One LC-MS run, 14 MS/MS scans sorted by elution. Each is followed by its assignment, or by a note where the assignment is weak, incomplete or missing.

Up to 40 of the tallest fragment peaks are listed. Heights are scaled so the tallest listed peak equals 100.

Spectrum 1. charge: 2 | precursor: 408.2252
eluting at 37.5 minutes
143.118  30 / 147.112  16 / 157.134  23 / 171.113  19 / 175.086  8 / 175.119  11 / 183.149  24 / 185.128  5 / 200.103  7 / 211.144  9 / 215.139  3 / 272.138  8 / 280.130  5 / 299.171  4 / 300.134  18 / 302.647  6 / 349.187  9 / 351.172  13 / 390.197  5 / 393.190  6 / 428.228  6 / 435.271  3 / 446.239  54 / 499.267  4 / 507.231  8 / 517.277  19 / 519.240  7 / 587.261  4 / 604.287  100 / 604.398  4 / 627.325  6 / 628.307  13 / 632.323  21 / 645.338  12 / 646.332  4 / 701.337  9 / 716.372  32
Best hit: VAQAPW(ox)K (prob. 75%)
Peak labels: {"a2": 143.118, "y1": 147.112, "b2": 171.113, "b3": 299.171, "y2": 349.187, "y3-H2O": 428.228, "y3": 446.239, "y4-H2O": 499.267, "y4": 517.277, "y5-NH3": 628.307, "y5": 645.338, "y6": 716.372}

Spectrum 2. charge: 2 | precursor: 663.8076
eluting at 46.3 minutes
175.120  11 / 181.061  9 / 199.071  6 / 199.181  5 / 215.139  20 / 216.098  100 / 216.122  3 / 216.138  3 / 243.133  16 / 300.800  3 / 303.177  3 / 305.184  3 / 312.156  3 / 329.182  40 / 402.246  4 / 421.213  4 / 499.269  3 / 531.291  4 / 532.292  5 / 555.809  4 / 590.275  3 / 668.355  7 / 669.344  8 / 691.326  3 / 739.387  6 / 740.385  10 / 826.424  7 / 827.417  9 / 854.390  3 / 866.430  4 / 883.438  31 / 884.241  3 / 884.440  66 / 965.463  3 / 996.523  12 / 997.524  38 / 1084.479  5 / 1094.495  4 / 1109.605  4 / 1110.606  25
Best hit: LEETYTNKDVD (prob. 85%)
Peak labels: {"a2": 215.139, "b2": 243.133, "y5": 590.275, "y6": 691.326, "y7": 854.390, "y9": 1084.479, "b9": 1094.495}

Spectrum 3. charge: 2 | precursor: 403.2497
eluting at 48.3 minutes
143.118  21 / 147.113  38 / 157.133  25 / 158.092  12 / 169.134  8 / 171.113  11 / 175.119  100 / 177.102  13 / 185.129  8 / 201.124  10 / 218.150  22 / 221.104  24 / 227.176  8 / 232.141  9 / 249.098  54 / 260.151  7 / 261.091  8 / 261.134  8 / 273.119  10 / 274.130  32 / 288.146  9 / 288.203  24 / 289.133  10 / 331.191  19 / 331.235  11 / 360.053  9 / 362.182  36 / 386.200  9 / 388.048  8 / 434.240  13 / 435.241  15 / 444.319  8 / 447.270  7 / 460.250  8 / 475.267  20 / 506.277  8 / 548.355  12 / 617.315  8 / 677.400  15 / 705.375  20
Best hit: (pyro)-EHLLLAK (prob. 70%)
Peak labels: {"y1": 147.113, "y2-NH3": 201.124, "y2": 218.150, "a2": 221.104, "b2": 249.098, "y3": 331.235, "b3": 362.182, "y4": 444.319, "a4": 447.270, "b4": 475.267}

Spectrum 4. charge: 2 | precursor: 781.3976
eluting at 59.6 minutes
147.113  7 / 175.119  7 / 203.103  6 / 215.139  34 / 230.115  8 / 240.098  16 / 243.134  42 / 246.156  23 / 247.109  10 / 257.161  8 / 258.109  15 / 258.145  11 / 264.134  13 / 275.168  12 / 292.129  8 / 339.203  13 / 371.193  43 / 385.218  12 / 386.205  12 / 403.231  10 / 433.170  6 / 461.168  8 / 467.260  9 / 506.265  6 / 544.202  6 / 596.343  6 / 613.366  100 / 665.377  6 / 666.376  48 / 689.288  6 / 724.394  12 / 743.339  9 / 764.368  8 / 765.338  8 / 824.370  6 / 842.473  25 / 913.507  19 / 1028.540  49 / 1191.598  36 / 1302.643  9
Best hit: IEQYN(deam)ATQPLQQK (prob. 99%)
Peak labels: {"y1": 147.113, "a2": 215.139, "internal-TQ": 230.115, "internal-EQ-H2O": 240.098, "b2": 243.134, "y2-H2O": 257.161, "internal-EQ": 258.109, "y2-NH3": 258.145, "internal-QY-CO": 264.134, "y2": 275.168, "internal-QY": 292.129, "internal-QPL": 339.203, "b3": 371.193, "y3-H2O": 385.218, "y3-NH3": 386.205, "y3": 403.231, "internal-QPLQ": 467.260, "y5-NH3": 596.343, "y5": 613.366, "y6-NH3": 724.394, "y7": 842.473, "y8": 913.507, "y9": 1028.540, "y10": 1191.598, "y11-NH3": 1302.643}

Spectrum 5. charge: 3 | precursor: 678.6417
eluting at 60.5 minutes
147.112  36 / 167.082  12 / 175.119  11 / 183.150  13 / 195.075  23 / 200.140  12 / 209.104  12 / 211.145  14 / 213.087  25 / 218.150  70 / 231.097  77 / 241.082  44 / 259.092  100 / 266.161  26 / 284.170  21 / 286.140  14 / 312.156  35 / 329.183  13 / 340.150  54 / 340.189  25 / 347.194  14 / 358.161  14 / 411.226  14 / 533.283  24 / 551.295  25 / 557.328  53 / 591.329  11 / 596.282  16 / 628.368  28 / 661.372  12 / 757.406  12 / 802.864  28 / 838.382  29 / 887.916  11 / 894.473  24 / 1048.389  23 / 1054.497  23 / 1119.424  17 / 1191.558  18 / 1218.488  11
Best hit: EEVASYYHC(cam)HEAPLEAK selected as M+1 (prob. 99%)
Peak labels: {"y1": 147.112, "internal-PL-CO": 183.150, "y2-H2O": 200.140, "internal-PL": 211.145, "y2": 218.150, "a2": 231.097, "b2-H2O": 241.082, "b2": 259.092, "y3-H2O": 329.183, "b3-H2O": 340.150, "internal-PLE": 340.189, "y3": 347.194, "b3": 358.161, "internal-EAPL": 411.226, "y5": 557.328, "y10^2+": 596.282, "y6": 628.368, "y7": 757.406, "y13^2+": 802.864, "y14^2+": 838.382, "y15^2+": 887.916, "y8": 894.473, "y9": 1054.497, "y10": 1191.558}

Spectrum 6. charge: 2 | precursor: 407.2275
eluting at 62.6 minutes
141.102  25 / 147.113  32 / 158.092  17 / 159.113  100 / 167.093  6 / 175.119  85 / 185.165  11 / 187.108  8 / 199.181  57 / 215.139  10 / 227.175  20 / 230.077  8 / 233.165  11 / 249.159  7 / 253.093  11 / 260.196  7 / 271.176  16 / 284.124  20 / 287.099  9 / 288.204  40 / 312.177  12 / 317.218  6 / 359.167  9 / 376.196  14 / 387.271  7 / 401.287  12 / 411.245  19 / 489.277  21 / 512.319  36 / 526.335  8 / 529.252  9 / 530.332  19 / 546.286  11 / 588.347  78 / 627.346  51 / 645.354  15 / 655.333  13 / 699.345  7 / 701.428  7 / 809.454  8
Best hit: SVD(-h2o)EILR (prob. 85%)
Peak labels: {"y1-NH3": 158.092, "a2": 159.113, "y1": 175.119, "b2": 187.108, "internal-IL-CO": 199.181, "internal-IL": 227.175, "y2-NH3": 271.176, "b3": 284.124, "y2": 288.204, "y3": 401.287, "y4-H2O": 512.319, "y4": 530.332, "y5": 627.346}

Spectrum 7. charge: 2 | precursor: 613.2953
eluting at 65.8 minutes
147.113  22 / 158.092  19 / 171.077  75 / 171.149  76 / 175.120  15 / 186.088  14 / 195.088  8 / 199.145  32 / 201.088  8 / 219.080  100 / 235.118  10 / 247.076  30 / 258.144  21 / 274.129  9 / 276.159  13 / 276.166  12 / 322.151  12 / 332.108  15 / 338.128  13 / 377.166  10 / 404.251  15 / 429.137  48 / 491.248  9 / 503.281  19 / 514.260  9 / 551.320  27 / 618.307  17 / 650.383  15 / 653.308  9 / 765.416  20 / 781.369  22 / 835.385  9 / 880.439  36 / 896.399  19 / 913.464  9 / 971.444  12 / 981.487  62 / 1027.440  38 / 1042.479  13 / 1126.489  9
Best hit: VVMDYN(deam)NLEK (prob. 95%)
Peak labels: {"y1": 147.113, "a2": 171.149, "b2": 199.145, "y2-H2O": 258.144, "y2": 276.159, "y4": 503.281, "y5": 618.307, "y6": 781.369, "y7": 896.399, "y8": 1027.440}

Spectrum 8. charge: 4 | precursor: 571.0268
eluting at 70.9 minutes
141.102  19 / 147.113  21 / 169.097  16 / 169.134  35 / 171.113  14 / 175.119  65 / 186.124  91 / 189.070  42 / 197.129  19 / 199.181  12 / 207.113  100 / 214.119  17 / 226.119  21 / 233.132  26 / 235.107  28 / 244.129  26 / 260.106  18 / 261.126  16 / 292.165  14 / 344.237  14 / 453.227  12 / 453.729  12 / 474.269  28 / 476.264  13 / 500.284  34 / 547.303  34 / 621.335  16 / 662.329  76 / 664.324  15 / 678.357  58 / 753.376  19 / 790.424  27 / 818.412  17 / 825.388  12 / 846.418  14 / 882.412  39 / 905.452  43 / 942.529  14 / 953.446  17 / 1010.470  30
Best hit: unassigned

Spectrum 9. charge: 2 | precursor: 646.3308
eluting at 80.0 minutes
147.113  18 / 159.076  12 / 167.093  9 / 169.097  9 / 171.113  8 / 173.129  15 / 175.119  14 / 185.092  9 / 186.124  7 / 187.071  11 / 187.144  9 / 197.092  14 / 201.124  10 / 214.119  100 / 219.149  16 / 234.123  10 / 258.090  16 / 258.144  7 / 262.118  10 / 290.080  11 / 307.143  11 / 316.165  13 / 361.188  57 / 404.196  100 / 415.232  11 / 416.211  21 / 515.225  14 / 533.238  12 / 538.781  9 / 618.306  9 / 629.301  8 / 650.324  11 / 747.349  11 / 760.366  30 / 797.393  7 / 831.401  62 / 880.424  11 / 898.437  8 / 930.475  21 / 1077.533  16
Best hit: VNFVAGAVEPC(cam)K selected as M+1 (prob. 99%)
Peak labels: {"y1": 147.113, "internal-VA": 171.113, "a2": 186.124, "b2-NH3": 197.092, "b2": 214.119, "internal-NF-CO": 234.123, "internal-PC(cam)": 258.090, "internal-NF": 262.118, "y2": 307.143, "b3": 361.188, "y3": 404.196, "y4-H2O": 515.225, "y4": 533.238, "y7": 760.366, "y8": 831.401, "y9": 930.475, "y10": 1077.533}

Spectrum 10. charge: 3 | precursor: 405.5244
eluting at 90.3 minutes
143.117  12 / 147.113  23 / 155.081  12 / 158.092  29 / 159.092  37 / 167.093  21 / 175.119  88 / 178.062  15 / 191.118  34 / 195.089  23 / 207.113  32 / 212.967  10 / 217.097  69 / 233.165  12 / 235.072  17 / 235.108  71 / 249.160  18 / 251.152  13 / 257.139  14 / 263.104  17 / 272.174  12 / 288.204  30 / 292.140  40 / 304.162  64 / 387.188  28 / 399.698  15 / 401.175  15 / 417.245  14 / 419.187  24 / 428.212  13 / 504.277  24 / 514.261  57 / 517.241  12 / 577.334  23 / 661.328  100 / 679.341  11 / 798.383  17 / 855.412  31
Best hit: no peptide assigned

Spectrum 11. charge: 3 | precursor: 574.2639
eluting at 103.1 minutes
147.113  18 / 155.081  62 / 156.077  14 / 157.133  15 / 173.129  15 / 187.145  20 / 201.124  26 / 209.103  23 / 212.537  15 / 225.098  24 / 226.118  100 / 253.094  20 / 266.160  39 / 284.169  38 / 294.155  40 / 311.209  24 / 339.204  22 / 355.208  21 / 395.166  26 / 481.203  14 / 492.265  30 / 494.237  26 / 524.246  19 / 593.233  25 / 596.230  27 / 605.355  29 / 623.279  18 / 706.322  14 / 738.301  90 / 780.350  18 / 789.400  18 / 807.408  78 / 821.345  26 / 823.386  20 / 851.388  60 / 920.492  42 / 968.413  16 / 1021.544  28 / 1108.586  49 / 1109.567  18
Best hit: H(cam)VPGASFFDIEEC(cam)R (prob. 30%); or (cam)-HVPGASFFDIEEC(cam)R (prob. 10%)
The doubt is over which residue is modified.
Peak labels (first sequence): {"a2": 266.160, "b2": 294.155, "y4": 593.233, "y5": 706.322, "y6": 821.345, "y7": 968.413}

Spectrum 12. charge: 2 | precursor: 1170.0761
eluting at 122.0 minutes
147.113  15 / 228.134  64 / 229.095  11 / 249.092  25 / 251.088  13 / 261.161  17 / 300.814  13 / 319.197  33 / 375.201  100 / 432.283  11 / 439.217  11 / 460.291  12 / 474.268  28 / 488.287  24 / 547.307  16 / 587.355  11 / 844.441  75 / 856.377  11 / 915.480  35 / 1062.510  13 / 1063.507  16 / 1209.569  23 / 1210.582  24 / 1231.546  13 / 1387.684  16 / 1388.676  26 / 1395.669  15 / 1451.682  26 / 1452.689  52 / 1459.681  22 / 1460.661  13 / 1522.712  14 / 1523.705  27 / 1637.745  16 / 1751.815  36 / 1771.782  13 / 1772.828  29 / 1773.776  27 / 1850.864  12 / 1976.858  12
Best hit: INFLVNN(deam)AGGQFM(ox)APAEDITAK selected as M+1 (prob. 70%); or INFLVNNAGGQ(deam)FM(ox)APAEDITAK selected as M+1 (prob. 15%)
Peak labels (first sequence): {"y1": 147.113, "b2": 228.134, "internal-FL": 261.161, "y3": 319.197, "b3": 375.201, "y4": 432.283, "a4": 460.291, "internal-NFLV": 474.268, "b4": 488.287, "y5": 547.307, "b5": 587.355, "y8": 844.441, "y9": 915.480, "y10": 1062.510, "y10 M+1": 1063.507, "y11": 1209.569, "y11 M+1": 1210.582, "y14-CH4SO": 1387.684, "y14": 1451.682, "y14 M+1": 1452.689, "y15": 1522.712, "y15 M+1": 1523.705, "y16": 1637.745, "y18": 1850.864}

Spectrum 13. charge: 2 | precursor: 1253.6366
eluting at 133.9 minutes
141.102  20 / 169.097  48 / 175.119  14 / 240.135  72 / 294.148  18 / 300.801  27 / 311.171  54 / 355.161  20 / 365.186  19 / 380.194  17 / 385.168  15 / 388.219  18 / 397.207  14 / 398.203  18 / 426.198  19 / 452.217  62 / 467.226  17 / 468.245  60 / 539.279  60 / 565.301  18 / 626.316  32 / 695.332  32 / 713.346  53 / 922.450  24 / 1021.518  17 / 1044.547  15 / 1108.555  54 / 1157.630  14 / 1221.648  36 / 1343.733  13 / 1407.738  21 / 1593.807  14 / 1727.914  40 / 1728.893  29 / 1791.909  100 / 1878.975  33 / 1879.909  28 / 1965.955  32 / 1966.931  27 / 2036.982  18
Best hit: LDPAAASSPTGESVISVDELISAM(ox)K selected as M+2 (prob. 99%)
Peak labels: {"internal-PA-CO": 141.102, "internal-PA": 169.097, "internal-PAA": 240.135, "y2": 294.148, "internal-PAAA": 311.171, "internal-DPAA": 355.161, "y3": 365.186, "internal-PTGE": 385.168, "y4-CH4SO": 388.219, "b4": 397.207, "internal-PAAAS": 398.203, "y4": 452.217, "b5": 468.245, "b6": 539.279, "y5": 565.301, "b7": 626.316, "b8-H2O": 695.332, "b8": 713.346, "y8": 922.450, "y9": 1021.518, "y10": 1108.555, "y11": 1221.648, "y13-CH4SO": 1343.733, "y13": 1407.738, "y15": 1593.807, "y17-CH4SO": 1727.914, "y17": 1791.909, "y19": 1965.955, "y20": 2036.982}

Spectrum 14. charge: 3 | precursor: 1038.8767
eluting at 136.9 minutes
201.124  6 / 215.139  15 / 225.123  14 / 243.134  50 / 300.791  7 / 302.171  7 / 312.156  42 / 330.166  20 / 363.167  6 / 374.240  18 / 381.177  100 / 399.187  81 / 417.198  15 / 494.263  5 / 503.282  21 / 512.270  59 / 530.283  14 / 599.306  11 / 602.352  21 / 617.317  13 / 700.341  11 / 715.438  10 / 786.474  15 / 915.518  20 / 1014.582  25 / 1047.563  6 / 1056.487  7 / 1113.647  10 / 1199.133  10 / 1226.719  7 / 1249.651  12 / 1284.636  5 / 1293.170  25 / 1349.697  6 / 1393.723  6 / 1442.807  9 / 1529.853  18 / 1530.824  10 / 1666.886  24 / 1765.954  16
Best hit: (fo)-TLSSLSTSTDAASVVHSTDLVVEAIVENLK (prob. 90%)
Peak labels: {"internal-LS": 201.124, "a2": 215.139, "b2-H2O": 225.123, "b2": 243.134, "a3": 302.171, "b3-H2O": 312.156, "b3": 330.166, "y3": 374.240, "b4-H2O": 399.187, "b4": 417.198, "y4": 503.282, "b5-H2O": 512.270, "b5": 530.283, "b6-H2O": 599.306, "y5": 602.352, "b6": 617.317, "b7-H2O": 700.341, "y6": 715.438, "y7": 786.474, "y8": 915.518, "y9": 1014.582, "y20^2+": 1047.563, "y10": 1113.647, "y23^2+": 1199.133, "y11": 1226.719, "y24^2+": 1249.651, "y25-NH3^2+": 1284.636, "y25^2+": 1293.170, "y26^2+": 1349.697, "y13": 1442.807, "y14": 1529.853, "y15": 1666.886, "y16": 1765.954}

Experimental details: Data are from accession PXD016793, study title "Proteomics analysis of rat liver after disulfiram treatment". Sample species: Rattus norvegicus. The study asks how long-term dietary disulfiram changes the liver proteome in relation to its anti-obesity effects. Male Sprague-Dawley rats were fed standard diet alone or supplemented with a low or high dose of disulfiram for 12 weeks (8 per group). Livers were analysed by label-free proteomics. Experimental condition: strain: Sprague-Dawley; material: liver; treatment: none (standard diet alone); dose: 0 mg/kg body weight; medium: standard diet; time: 12 weeks. enzyme=trypsin. Fragmentation was carried out by HCD, with Q Exactive as the instrument.